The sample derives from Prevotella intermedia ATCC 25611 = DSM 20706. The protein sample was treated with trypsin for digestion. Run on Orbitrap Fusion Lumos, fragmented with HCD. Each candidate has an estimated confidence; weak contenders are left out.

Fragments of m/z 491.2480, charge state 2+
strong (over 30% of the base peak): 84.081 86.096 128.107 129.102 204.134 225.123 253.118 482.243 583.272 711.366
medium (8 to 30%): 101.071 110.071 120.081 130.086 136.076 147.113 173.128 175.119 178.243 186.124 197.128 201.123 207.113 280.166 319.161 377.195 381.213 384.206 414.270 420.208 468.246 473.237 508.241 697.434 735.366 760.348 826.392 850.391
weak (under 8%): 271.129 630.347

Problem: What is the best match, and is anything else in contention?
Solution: [Acetyl]-IDKYTDGK
Reliability: 90%

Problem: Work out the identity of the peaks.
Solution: 84.08 is imm K-NH3; 86.10 is imm L/I; 128.11 is a1; 129.10 is y1-H2O; 130.09 is y1-NH3; 136.08 is imm Y; 147.11 is y1; 186.12 is y2-H2O; 204.13 is y2; 253.12 is b2-H2O; 271.13 is b2; 319.16 is y3; 381.21 is b3-H2O; 420.21 is y4; 482.24 is p-H2O^2; 508.24 is internal DKYT; 583.27 is y5; 711.37 is y6; 760.35 is b6-H2O; 826.39 is y7

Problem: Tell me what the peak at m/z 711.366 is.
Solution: m/z 711.366 is y6: the last 6 residues (KYTDGK), charge 1+.

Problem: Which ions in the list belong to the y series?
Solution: y1, y2, y3, y4, y5, y6 and y7.

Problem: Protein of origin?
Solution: peptidylprolyl isomerase (CTM50_03650, A0A2G9ICZ6), residues 155 to 162 (not unique: other genes encoding it, 10).